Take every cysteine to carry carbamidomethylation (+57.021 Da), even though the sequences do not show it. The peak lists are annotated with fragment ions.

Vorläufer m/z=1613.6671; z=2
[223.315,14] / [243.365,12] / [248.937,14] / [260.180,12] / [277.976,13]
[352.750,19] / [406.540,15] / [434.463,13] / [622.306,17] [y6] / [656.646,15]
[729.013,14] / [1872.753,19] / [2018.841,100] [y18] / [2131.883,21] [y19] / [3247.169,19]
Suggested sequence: NDNGTDSEYVIFVDDVEDFAEDDMGSATR
Probability correct: 0.60

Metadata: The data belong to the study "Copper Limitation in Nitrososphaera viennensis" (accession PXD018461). Biological source: Nitrososphaera viennensis EN76. Recorded for this sample: strain: EN76; material: cells; treatment: copper limitation (TETA chelator); time: 13 days; extract: TRIzol protein extract. Digestion was done with trypsin. Measured on Q Exactive Plus. Fragments with a clear isotope pattern were recalculated as singly charged ions.